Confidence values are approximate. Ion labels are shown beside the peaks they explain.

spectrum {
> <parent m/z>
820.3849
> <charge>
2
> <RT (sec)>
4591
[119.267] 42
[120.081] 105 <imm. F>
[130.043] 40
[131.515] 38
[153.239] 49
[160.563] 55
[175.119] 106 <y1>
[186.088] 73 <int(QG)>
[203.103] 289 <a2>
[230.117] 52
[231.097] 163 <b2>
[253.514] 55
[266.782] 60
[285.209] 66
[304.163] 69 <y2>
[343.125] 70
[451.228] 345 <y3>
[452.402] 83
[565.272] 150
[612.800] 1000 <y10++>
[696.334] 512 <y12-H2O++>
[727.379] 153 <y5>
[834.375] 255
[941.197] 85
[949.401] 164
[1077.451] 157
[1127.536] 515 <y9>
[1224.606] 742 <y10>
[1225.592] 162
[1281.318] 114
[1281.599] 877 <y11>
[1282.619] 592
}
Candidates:
* TEQGPPSSEYIFER (99%)
Explained intensity: 68%
Cleavages seen: 8 of 13
Protein match: Ornithine aminotransferase, mitochondrial (Oat, P29758)
Protein's organism: Mus musculus
Measured neutral mass: 1638.755 Da
Order not shown by the fragments: T1-E2, P6-E9, Y10-I11

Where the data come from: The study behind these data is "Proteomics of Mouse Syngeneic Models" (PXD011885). The sample material stems from Mus musculus. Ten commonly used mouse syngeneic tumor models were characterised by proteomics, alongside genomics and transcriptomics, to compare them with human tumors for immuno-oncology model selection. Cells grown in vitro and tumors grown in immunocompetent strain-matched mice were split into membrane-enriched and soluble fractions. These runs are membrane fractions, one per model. Conditions of this sample: strain: 4T1; tumor type: breast cancer; extract: membrane-enriched fraction. Digested with trypsin. Peptides were fragmented with HCD and the spectra were recorded on Q Exactive.